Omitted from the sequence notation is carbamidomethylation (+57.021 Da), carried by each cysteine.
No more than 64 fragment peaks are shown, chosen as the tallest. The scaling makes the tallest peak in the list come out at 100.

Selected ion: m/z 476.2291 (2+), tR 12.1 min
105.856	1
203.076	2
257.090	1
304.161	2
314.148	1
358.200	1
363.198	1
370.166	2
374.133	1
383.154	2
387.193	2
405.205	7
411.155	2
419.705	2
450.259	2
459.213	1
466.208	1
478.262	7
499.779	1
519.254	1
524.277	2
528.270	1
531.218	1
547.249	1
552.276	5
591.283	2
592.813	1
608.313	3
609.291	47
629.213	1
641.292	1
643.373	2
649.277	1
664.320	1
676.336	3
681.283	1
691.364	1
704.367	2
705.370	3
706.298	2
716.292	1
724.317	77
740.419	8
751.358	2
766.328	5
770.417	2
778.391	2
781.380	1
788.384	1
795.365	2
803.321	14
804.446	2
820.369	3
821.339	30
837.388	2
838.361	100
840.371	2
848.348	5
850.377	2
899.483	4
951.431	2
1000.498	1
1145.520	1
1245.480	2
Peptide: INDGFTER
Estimated confidence: very high, 99%
Next best: -
Elemental formula: C40H62N12O15 | Theoretical neutral mass: 950.4458 Da | Mass error: -2.2 ppm | Matched intensity: 71% | Bond coverage: 6 of 7 | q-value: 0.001 | Source protein: Hsp90 chaperone protein kinase-targeting subunit (PDIGIT_LOCUS14216, A0A9W4XRK5) | Protein positions: 58-65 | Taxon: Periconia digitata | Peptide ends: one end was not made by the enzyme | Order not shown by the fragments: E7-R8
Explained peaks: 304.161 (y2) | 405.205 (y3) | 552.276 (y4) | 609.291 (y5) | 724.317 (y6) | 838.361 (y7) | 547.249 (b5) | 387.193 (y3-H2O) | 591.283 (y5-H2O) | 706.298 (y6-H2O) | 820.369 (y7-H2O) | 821.339 (y7-NH3) | 383.154 (b4-NH3) | 519.254 (a5)

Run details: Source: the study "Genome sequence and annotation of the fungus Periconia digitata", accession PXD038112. Sample source (organism): Periconia digitata. Sample details: strain: Y3 (CNCM I-4278); material: mycelium. Digestion enzyme: trypsin. Instrument used: timsTOF Pro.